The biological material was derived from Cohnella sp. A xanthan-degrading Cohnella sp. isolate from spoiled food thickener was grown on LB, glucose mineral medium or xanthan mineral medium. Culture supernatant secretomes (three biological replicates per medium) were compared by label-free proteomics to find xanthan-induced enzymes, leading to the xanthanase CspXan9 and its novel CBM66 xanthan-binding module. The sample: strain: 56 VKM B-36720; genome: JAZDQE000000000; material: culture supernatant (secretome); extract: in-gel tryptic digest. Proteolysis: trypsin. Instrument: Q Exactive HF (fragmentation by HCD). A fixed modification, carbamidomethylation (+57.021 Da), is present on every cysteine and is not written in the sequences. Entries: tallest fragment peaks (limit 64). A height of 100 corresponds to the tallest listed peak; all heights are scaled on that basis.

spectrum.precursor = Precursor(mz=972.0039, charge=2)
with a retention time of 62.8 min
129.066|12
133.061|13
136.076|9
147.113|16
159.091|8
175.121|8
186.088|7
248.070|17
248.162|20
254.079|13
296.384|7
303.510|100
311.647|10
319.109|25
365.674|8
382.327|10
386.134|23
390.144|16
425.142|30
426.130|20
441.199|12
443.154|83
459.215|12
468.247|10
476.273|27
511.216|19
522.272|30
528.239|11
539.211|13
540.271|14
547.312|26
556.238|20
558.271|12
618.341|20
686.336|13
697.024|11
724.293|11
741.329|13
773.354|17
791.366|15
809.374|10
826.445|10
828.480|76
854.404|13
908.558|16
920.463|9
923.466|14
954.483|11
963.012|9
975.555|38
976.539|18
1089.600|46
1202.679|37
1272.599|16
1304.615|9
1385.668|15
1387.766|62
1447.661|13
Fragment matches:
147.113: y1 +K
248.162: y2 +T
476.273: y4 +DI
547.312: y5 +A
618.341: y6 +A
828.480: y8 +PL
975.555: y9 +F
1089.600: y10 +N
1202.679: y11 +L
1387.766: y13 +GQ
386.134: b3 +[+42.0106]-NDN
443.154: b4 +G
556.238: b5 +L
741.329: b7 +GQ
854.404: b8 +L
254.079: b2-H2O
425.142: b4-H2O
426.130: b4-NH3
539.211: b5-NH3
724.293: b7-NH3
129.066: a1
186.088: internal GQ
468.247: internal PLAAD
First choice: [+42.0106]-NDNGLGQLNFPLAADITK
Conf.: possible, 45%
Other candidates: another sequence or form, possible, 55%